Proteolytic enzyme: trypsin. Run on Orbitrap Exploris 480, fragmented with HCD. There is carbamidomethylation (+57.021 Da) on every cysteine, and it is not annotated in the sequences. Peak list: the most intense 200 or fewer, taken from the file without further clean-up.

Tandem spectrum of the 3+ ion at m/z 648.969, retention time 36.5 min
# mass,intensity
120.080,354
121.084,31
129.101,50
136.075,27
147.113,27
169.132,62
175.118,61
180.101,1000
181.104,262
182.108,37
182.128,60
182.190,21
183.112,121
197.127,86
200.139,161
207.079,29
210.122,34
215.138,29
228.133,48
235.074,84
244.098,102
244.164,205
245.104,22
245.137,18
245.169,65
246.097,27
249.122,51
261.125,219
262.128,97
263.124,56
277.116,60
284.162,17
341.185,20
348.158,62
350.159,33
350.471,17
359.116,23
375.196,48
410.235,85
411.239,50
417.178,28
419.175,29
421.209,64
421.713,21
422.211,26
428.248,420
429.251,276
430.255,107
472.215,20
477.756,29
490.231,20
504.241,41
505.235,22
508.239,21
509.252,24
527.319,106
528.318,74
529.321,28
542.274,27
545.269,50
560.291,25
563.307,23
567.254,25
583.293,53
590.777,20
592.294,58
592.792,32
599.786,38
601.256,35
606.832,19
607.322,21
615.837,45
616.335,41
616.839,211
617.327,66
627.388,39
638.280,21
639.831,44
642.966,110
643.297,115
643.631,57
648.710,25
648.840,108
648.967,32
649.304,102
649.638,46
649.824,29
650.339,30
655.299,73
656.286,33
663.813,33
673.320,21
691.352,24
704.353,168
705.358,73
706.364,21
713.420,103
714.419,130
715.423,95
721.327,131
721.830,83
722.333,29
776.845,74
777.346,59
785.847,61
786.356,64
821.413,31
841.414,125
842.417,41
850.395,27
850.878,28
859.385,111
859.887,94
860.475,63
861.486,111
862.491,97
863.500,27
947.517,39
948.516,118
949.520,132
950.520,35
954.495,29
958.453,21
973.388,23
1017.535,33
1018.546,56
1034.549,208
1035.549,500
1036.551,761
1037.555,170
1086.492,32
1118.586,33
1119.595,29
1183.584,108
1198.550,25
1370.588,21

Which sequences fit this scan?
QVFEDQDELHSLEAER
Match confidence: near certain, 99%

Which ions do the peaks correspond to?
175.12 -> y1; 617.33 -> y5; 704.35 -> y6; 841.41 -> y7; 421.21 -> y7²⁺; 954.50 -> y8; 477.76 -> y8²⁺; 542.27 -> y9²⁺; 1198.55 -> y10; 599.79 -> y10²⁺; 663.81 -> y11²⁺; 859.39 -> y14²⁺; 228.13 -> b2; 375.20 -> b3; 504.24 -> b4; 721.33 -> b12²⁺; 785.85 -> b13²⁺; 590.78 -> y10-H2O²⁺; 655.30 -> y11-NH3²⁺; 850.88 -> y14-NH3²⁺; 210.12 -> b2-H2O; 601.26 -> b5-H2O; 973.39 -> b8-H2O; 656.29 -> b11-NH3²⁺; 776.85 -> b13-H2O²⁺; 200.14 -> a2; 642.97 -> p-H2O³⁺; 648.97 -> p³⁺; 359.12 -> DQD internal; 120.08 -> imm. F; 121.08 -> imm. F iso1; 421.71 -> y7²⁺ iso1; 643.30 -> p-H2O³⁺ iso1; 643.63 -> p-H2O³⁺ iso2; 705.36 -> y6 iso1; 706.36 -> y6 iso2; 721.83 -> b12²⁺ iso1; 722.33 -> b12²⁺ iso2; 777.35 -> b13-H2O²⁺ iso1; 842.42 -> y7 iso1; 859.89 -> y14²⁺ iso1

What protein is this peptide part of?
Beclin homolog (bec-1, Q22592), residues 168 to 183.